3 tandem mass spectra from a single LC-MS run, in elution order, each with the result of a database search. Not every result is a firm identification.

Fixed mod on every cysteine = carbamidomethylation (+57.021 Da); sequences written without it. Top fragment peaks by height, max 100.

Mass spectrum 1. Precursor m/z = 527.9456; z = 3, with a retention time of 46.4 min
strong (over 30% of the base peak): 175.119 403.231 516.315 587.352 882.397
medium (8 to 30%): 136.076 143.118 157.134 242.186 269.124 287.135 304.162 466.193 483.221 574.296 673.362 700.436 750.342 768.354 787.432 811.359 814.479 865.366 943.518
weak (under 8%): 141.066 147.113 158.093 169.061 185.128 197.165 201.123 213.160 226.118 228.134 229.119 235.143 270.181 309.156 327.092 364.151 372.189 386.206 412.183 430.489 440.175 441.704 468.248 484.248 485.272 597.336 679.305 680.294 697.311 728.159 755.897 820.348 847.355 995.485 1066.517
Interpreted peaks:
- y1, 175.119
- y2, 304.162
- y3, 403.231
- y4, 516.315
- y5, 587.352
- y6, 700.436
- y7, 814.479
- y8, 943.518
- y13^2, 755.897
- b7, 768.354
- b8, 882.397
- b8^2, 441.704
- b9, 995.485
- b10, 1066.517
- y2-NH3, 287.135
- y3-NH3, 386.206
- b2-NH3, 169.061
- b7-H2O, 750.342
- b8-NH3, 865.366
- a2, 158.093
- int. IA-CO, 157.134
- int. IA, 185.128
- int. VE-CO, 201.123
- int. IV, 213.160
- int. NI, 228.134
- int. VE, 229.119
- int. LK, 242.186
- int. NDD[Dehydrated], 327.092
- int. KEN, 372.189
- int. NDD[Dehydrated]L, 440.175
- int. D[Dehydrated]LKE, 468.248
- int. LKEN, 485.272
Peptide: ANDD[Dehydrated]LKENIAIVER
Confidence: tentative
Could also be: AND[Dehydrated]DLKENIAIVER (tentative)
These differ only in where the modification sits.

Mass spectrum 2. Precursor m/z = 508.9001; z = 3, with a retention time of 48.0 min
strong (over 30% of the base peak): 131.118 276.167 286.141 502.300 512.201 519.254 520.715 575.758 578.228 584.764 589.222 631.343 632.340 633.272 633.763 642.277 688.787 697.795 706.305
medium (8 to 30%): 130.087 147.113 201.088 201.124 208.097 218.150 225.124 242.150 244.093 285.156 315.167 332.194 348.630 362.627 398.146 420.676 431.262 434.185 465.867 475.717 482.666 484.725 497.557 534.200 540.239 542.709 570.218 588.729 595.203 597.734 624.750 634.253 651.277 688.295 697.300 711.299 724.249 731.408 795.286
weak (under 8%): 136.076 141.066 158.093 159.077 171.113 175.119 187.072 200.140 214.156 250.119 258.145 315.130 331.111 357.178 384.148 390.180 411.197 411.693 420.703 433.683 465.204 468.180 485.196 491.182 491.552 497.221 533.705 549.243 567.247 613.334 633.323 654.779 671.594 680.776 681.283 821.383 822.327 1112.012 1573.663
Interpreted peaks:
- y1, 147.113
- y2, 218.150
- y3, 332.194
- y4, 431.262
- y5, 502.300
- y6, 631.343
- y9^2, 484.725
- y10^2, 549.243
- y11^2, 584.764
- y11^3, 390.180
- y12^2, 642.277
- y13^2, 706.305
- b2, 242.150
- b3, 357.178
- b6, 724.249
- b7, 795.286
- y1-NH3, 130.087
- y2-H2O, 200.140
- y2-NH3, 201.124
- y3-NH3, 315.167
- y6-H2O, 613.334
- y9-H2O^2, 475.717
- y11-H2O^2, 575.758
- y12-H2O^2, 633.272
- y12-NH3^2, 633.763
- y13-H2O^2, 697.300
- y13-NH3^2, 697.795
- b2-NH3, 225.124
- a2, 214.156
- int. DA-CO, 159.077
- int. AV, 171.113
- int. DA, 187.072
- int. AE, 201.088
- int. QD, 244.093
- int. AVN, 285.156
- int. QDA, 315.130
Peptide: LQDAEEAVEAVNAK and a calcium ion in place of two protons (+37.947 Da), position not fixed by the fragments
Confidence: good
Could also be: nothing close

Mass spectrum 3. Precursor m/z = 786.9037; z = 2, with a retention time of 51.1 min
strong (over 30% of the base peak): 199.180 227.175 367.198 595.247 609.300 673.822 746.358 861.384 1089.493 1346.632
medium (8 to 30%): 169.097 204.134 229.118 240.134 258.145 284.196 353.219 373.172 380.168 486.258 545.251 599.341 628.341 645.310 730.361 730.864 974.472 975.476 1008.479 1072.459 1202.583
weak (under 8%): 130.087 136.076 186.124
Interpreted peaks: no assignments
Peptide: unidentified

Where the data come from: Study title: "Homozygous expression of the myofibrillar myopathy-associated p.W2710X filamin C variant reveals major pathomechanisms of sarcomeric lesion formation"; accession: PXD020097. Taxon: Mus musculus. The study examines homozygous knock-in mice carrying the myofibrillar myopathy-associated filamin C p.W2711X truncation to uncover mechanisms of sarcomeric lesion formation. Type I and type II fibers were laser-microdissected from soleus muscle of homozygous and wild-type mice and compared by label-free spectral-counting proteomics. Conditions of this sample: material: soleus muscle fiber sarcoplasm, laser-microdissected; extract: tryptic digest. Digest: trypsin. These spectra were measured on Q Exactive.